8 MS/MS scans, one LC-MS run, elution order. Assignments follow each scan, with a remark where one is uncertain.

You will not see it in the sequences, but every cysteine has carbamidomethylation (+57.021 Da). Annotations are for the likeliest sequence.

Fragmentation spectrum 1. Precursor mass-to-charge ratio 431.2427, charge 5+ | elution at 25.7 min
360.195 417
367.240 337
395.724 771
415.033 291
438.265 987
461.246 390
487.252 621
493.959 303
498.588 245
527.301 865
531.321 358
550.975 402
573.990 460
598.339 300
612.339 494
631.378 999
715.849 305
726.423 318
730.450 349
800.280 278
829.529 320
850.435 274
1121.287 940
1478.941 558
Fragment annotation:
360.195  b3
527.301  y14 3+
550.975  y15 3+
598.339  y17 3+
631.378  y5
726.423  y12 2+
730.450  y6
829.529  y7
Peptide call: M[+15.9949]VIAAAGAVKHEEVVEQVKK
Confidence in the match: 0.90

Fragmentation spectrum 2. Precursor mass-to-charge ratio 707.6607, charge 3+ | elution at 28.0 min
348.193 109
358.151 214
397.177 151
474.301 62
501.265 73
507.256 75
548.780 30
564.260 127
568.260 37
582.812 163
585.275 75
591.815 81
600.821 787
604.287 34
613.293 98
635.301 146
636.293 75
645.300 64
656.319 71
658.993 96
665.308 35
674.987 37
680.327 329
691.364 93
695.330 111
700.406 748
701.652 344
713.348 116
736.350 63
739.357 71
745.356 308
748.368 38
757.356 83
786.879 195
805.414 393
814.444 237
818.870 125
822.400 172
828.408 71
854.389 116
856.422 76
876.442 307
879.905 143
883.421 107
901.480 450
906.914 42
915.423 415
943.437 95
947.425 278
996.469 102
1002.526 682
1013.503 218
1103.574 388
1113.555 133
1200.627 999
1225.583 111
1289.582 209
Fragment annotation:
348.193  y4
397.177  b4-NH3
507.256  y11 2+
564.260  y6
613.293  y13-CH4SO 2+
635.301  y7
636.293  y13-H2O 2+
645.300  y13 2+
701.652  parent-H2O 3+
736.350  y15-H2O 2+
745.356  y15 2+
805.414  y9
818.870  y16 2+
854.389  y17 2+
876.442  y10
915.423  y19-CH4SO 2+
947.425  y19 2+
996.469  y11-NH3
1013.503  y11
1225.583  y13-CH4SO
1289.582  y13
Peptide call: QVADAM[+15.9949]TVEM[+15.9949]HAGLASEGGSK
Confidence in the match: 0.99
Probably mixed in: TNPTTSNPEVSIR, charge 2, m/z 708.36; its peaks: y4 474.301, y7 814.444, y8 901.480, y9 1002.526, y10 1103.574, y11 1200.627

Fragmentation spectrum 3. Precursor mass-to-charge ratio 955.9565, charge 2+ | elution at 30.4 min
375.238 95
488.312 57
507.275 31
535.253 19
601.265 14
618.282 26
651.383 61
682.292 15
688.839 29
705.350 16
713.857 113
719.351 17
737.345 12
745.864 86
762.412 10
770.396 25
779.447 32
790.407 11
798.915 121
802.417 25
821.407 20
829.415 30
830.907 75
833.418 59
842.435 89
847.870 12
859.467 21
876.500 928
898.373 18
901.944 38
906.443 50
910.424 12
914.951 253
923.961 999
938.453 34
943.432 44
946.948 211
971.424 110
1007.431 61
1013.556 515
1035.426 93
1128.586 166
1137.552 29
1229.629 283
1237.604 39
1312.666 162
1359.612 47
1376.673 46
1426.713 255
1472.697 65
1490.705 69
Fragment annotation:
375.238  y3
488.312  y4
507.275  y8 2+
535.253  b5
651.383  y5
682.292  b6
688.839  y11 2+
713.857  y12-CH4SO 2+
737.345  y12-NH3 2+
745.864  y12 2+
762.412  y6-NH3
779.447  y6
798.915  y14-CH4SO 2+
802.417  y13 2+
830.907  y14 2+
859.467  y7-NH3
876.500  y7
898.373  b8
923.961  parent-CH4SO 2+
946.948  parent-H2O 2+
971.424  b9-CH4SO
1007.431  a9
1013.556  y8
1035.426  b9
1128.586  y9
1229.629  y10
1312.666  y11-CH4SO
1359.612  b12-CH4SO
1376.673  y11
1426.713  y12-CH4SO
1472.697  y12-H2O
1490.705  y12
Peptide call: YSGLNM[+15.9949]TDHPQYITVR
Confidence in the match: 0.99

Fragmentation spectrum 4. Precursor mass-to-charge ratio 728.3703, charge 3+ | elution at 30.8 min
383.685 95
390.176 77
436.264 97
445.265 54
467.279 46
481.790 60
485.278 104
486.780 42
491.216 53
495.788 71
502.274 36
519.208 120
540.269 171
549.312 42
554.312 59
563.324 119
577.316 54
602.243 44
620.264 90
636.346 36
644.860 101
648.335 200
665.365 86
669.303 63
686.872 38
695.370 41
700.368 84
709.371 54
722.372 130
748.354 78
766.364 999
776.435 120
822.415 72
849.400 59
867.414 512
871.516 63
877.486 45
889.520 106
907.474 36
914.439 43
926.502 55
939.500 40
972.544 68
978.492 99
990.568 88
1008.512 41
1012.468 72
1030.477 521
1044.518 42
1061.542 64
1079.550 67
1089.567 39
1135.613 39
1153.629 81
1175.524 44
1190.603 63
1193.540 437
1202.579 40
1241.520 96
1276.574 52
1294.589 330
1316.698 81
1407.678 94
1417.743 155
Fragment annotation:
383.685  y6 2+
436.264  b8-H2O 2+
445.265  b8 2+
485.278  b5
486.780  b9-H2O 2+
491.216  int(YTPE)
495.788  b9 2+
519.208  int(PEYE)
540.269  y4
577.316  b10 2+
648.335  b6
669.303  y5
700.368  b12-H2O 2+
709.371  b12 2+
722.372  parent-H2O 3+
748.354  y6-H2O
766.364  y6
776.435  b7
822.415  b14 2+
849.400  y7-H2O
867.414  y7
871.516  b8-H2O
889.520  b8
914.439  y14 2+
972.544  b9-H2O
978.492  y15 2+
990.568  b9
1012.468  y8-H2O
1030.477  y8
1135.613  b10-H2O
1153.629  b10
1175.524  y9-H2O
1193.540  y9
1276.574  y10-H2O
1294.589  y10
1316.698  b11
1407.678  y11
1417.743  b12
Peptide call: AGVKEYKLTYYTPEYETK
Confidence in the match: 0.99

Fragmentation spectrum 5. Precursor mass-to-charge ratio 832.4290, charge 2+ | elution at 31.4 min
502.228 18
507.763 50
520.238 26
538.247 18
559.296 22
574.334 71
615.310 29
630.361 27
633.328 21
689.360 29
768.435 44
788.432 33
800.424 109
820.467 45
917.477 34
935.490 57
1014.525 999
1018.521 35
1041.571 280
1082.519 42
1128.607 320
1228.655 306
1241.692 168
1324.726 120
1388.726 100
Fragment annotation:
559.296  b5-CH4SO
630.361  y6
1041.571  y10
1128.607  y11
1241.692  y12
1324.726  y13-CH4SO
1388.726  y13
Peptide call: M[+15.9949]KM[+15.9949]ISPSNIAVDIGR
Confidence in the match: 0.90

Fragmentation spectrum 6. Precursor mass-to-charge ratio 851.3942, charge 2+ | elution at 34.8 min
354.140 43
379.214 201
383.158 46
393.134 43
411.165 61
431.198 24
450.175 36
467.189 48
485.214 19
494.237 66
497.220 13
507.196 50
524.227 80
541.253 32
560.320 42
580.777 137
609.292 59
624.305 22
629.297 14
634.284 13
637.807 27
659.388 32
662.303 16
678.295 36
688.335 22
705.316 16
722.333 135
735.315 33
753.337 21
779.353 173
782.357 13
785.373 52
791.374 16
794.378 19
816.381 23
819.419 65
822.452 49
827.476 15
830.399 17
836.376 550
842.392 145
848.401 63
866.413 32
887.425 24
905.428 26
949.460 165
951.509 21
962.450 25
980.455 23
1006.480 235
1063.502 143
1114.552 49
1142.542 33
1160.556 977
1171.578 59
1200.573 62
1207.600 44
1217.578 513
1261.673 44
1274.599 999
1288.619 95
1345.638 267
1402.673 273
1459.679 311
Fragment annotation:
379.214  y3
411.165  b6-NH3
485.214  b7
494.237  y4
524.227  b8-H2O
580.777  y12 2+
609.292  y13 2+
637.807  y14 2+
678.295  b10-H2O
722.333  y6
735.315  b11-H2O
753.337  b11
779.353  y7
785.373  y18-H2O 2+
794.378  y18 2+
836.376  y8
842.392  parent-H2O 2+
848.401  b12-H2O
866.413  b12
905.428  b13-H2O
949.460  y9
962.450  b14-H2O
980.455  b14
1006.480  y10
1063.502  y11
1142.542  y12-H2O
1160.556  y12
1217.578  y13
1274.599  y14
1345.638  y15
1459.679  y17
Peptide call: GGQGGAGGPGGLGGPMDFGR
Confidence in the match: 0.99

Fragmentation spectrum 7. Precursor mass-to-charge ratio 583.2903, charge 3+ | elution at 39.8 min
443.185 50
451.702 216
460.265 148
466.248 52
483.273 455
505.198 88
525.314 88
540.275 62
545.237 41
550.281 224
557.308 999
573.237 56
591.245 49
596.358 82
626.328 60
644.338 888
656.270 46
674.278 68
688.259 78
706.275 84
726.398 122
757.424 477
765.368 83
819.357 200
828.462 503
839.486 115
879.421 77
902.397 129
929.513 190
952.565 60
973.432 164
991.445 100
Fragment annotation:
505.198  b4
540.275  y5-NH3
557.308  y5
626.328  y6-H2O
644.338  y6
688.259  b6-H2O
706.275  b6
757.424  y7
819.357  b7
828.462  y8
902.397  b8-H2O
929.513  y9
973.432  b9-H2O
991.445  b9
Peptide call: DLEM[+15.9949]SNLTALSPLDGR
Confidence in the match: 0.90

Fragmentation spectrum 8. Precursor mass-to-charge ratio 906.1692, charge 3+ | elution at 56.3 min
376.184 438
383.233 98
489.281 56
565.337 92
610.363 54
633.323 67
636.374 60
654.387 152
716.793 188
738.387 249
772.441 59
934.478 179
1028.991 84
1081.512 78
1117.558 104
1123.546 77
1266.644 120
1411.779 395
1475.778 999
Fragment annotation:
376.184  b3
738.387  y14 2+
934.478  y9
1081.512  y10
1411.779  y14-CH4SO
1475.778  y14
Peptide call: DLFLPSVVSLAVPLALM[+15.9949]SLTSEVNGK
Confidence in the match: 0.60

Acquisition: Source species: Arabidopsis thaliana. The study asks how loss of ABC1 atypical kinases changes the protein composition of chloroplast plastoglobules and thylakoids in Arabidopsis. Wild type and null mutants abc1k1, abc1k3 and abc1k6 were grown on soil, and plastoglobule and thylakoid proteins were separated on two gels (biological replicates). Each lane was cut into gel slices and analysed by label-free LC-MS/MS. Experimental condition: strain: Col-0; time: 2.5 weeks growth; medium: soil, 16 hour photoperiod. The protease used was trypsin. Instrument used: Q Exactive.